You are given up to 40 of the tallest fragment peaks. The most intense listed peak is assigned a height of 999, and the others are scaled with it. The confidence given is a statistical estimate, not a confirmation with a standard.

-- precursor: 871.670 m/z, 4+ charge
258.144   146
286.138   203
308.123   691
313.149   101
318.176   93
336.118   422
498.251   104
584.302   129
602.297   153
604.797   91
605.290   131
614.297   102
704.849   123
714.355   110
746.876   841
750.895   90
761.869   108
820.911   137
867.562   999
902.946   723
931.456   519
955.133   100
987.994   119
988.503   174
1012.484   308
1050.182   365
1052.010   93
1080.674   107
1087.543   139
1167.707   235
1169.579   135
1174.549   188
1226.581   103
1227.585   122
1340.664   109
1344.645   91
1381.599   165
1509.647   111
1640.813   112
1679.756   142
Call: [Carbamidomethyl]-DYLGDFIEHYAQLGPSQPPDLAQAQDEPRR, 20% / D[Carbamidomethyl]YLGDFIEHYAQLGPSQPPDLAQAQDEPRR, 10%
Neutral mass: 3482.651 Da
Peak assignments, assuming the first:
746.876 → y13²⁺
498.251 → y13³⁺
902.946 → y16²⁺
602.297 → y16³⁺
931.456 → y17²⁺
987.994 → y18²⁺
1052.010 → y19²⁺
1087.543 → y20²⁺
955.133 → y25³⁺
1012.484 → y27³⁺
1050.182 → y28³⁺
336.118 → b2
1381.599 → b11
1509.647 → b12
1679.756 → b14
308.123 → a2
286.138 → LGD internal
313.149 → PSQ internal
988.503 → y18²⁺ 13C

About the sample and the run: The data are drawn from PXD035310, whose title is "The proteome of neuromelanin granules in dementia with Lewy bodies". Organism(s): Homo sapiens. Enzymatic digestion was performed using trypsin. Instrument: Orbitrap Fusion Lumos (fragmentation by HCD).